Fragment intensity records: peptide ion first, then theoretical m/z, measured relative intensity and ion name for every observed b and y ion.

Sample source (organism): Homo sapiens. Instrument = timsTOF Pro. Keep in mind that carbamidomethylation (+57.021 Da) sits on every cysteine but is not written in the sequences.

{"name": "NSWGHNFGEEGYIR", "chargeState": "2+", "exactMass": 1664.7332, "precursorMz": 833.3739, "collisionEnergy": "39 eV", "peaks": [[445.1830,50,"b4"],[508.2878,41,"y4"],[582.2419,42,"b5"],[637.3304,56,"y5"],[696.2849,48,"b6"],[766.3730,43,"y6"],[823.3945,72,"y7"],[843.3533,55,"b7"],[900.3748,53,"b8"],[970.4629,100,"y8"],[1084.5059,36,"y9"],[1158.4600,43,"b10"],[1221.5647,32,"y10"],[1278.5862,52,"y11"],[1464.6655,28,"y12"]]}

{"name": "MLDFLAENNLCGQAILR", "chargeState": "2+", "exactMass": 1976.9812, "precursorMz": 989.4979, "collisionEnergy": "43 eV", "peaks": [[360.1588,66,"b3"],[472.3242,61,"y4"],[620.3112,28,"b5"],[657.4042,30,"y6"],[691.3484,52,"b6"],[817.4349,55,"y7"],[820.3909,61,"b7"],[934.4339,29,"b8"],[1048.4768,92,"b9"],[1158.6049,58,"y10"],[1161.5609,100,"b10"],[1358.6846,14,"y12"],[1378.6130,33,"b12"]]}

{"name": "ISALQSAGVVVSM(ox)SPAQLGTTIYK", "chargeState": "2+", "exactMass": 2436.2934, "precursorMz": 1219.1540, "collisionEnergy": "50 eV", "peaks": [[513.3031,88,"b5"],[524.3079,100,"y4"],[625.3555,25,"y5"],[671.3723,62,"b7"],[728.3937,41,"b8"],[795.4611,31,"y7"],[827.4622,41,"b9"],[923.5197,77,"y8"],[926.5306,64,"b10"],[1025.5990,42,"b11"],[1091.6095,24,"y10"],[1112.6310,77,"b12"],[1178.6416,69,"y11"],[1325.6770,40,"y12"],[1412.7090,36,"y13"],[1511.7775,31,"y14"],[1610.8458,64,"y15"]]}

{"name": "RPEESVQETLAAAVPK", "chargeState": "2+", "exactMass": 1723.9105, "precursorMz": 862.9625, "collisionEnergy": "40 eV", "peaks": [[244.1656,100,"y2"],[512.2463,78,"b4"],[698.3468,53,"b6"],[826.4053,45,"b7"],[1382.6910,32,"b13"],[1481.7594,21,"b14"]]}

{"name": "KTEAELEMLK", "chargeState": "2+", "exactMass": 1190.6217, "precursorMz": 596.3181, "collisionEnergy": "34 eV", "peaks": [[260.1969,52,"y2"],[391.2374,100,"y3"],[520.2800,99,"y4"],[633.3640,91,"y5"],[672.3563,7,"b6"],[762.4066,61,"y6"],[801.3989,69,"b7"],[833.4437,41,"y7"],[932.4393,77,"b8"],[962.4863,46,"y8"],[1045.5234,50,"b9"],[1063.5339,63,"y9"]]}

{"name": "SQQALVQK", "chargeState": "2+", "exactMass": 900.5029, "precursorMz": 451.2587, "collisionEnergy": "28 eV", "peaks": [[216.0979,43,"b2"],[275.1714,49,"y2"],[344.1565,73,"b3"],[374.2398,67,"y3"],[415.1936,39,"b4"],[487.3239,100,"y4"],[528.2776,46,"b5"],[558.3610,42,"y5"],[686.4196,82,"y6"],[814.4781,49,"y7"]]}

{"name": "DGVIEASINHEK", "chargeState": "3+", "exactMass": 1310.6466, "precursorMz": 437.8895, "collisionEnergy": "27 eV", "peaks": [[413.2143,83,"y3"],[527.2573,95,"y4"],[640.3413,69,"y5"],[727.3734,68,"y6"],[798.4105,100,"y7"],[927.4531,100,"y8"]]}

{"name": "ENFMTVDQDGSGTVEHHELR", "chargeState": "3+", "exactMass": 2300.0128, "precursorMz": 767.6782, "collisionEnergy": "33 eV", "peaks": [[391.1612,65,"b3"],[417.2456,26,"y3"],[522.2017,39,"b4"],[539.2755,61,"y9 2+"],[554.3045,87,"y4"],[582.7914,64,"y10 2+"],[611.3022,72,"y11 2+"],[623.2494,78,"b5"],[668.8157,70,"y12 2+"],[691.3634,5,"y5"],[732.8449,97,"y13 2+"],[790.3584,66,"y14 2+"],[820.4060,49,"y6"],[839.8926,92,"y15 2+"],[890.4164,100,"y16 2+"],[955.9367,40,"y17 2+"],[1029.4709,42,"y18 2+"],[1336.6240,38,"y12"]]}

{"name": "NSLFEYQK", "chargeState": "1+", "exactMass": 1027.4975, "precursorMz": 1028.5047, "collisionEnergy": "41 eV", "peaks": [[315.1663,100,"b3"],[567.2773,66,"y4"],[714.3457,45,"y5"],[754.3406,96,"b6"],[827.4298,45,"y6"],[882.3992,50,"b7"]]}

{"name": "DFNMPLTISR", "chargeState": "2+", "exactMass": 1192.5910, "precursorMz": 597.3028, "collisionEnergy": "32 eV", "peaks": [[263.1026,53,"b2"],[377.1456,24,"b3"],[476.2827,21,"y4"],[508.1860,23,"b4"],[589.3668,17,"y5"],[686.4196,100,"y6"],[817.4600,55,"y7"],[931.5030,23,"y8"]]}

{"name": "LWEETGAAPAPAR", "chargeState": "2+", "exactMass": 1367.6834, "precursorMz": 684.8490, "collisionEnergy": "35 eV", "peaks": [[246.1561,69,"y2"],[343.2088,44,"y3"],[582.3358,55,"y6"],[653.3729,46,"y7"],[710.3944,26,"y8"],[811.4421,75,"y9"],[940.4847,51,"y10"],[955.4520,67,"b9"],[1069.5272,10,"y11"],[1255.6066,100,"y12"]]}